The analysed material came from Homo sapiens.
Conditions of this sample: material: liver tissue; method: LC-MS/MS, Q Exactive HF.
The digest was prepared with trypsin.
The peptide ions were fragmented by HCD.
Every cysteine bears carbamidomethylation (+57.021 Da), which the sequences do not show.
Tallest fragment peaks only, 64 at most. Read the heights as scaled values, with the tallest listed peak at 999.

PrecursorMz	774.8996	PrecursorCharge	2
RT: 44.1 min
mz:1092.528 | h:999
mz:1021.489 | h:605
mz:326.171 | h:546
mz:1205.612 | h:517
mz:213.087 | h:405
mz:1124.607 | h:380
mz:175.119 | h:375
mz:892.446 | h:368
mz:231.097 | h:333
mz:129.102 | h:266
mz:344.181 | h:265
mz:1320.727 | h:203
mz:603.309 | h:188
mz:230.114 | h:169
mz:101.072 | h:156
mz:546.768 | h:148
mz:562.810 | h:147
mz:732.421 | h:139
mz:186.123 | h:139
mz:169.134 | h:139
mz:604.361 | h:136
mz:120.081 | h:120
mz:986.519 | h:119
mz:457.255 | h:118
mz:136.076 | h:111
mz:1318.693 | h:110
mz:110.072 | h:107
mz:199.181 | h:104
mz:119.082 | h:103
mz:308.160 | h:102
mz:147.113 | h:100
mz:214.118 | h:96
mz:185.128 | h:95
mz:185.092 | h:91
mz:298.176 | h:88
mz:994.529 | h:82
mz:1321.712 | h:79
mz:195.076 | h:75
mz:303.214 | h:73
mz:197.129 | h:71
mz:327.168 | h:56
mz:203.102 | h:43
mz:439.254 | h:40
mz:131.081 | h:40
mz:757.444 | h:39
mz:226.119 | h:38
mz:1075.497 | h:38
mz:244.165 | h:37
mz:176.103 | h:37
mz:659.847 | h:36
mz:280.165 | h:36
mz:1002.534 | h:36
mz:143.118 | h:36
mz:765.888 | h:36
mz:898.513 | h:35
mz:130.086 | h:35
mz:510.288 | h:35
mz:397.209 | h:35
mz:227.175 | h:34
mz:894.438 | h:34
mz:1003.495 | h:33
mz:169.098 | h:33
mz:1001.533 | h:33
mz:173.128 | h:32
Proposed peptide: ETILAECQGMIKR (99%)
Matched intensity: 62%; Protein match: Cullin-5 (CUL5, Q93034); Location: 275-287; Species: Homo sapiens; Precursor neutral mass: 1547.785 Da; Order taken from the database: E1-T2, G9-I11
Fragment annotation: {"101.072": "immonium Q", "175.119": "y1", "185.128": "int LA", "199.181": "int IL-CO", "203.102": "a2", "213.087": "b2-H2O", "227.175": "int IL", "231.097": "b2", "303.214": "y2", "326.171": "b3-H2O", "344.181": "b3", "439.254": "b4-H2O", "510.288": "b5-H2O", "546.768": "y9++", "603.309": "y10++", "604.361": "y5", "659.847": "y11++", "732.421": "y6", "765.888": "prec-H2O++", "892.446": "y7", "1021.489": "y8", "1075.497": "y9-NH3", "1092.528": "y9", "1205.612": "y10", "1318.693": "y11"}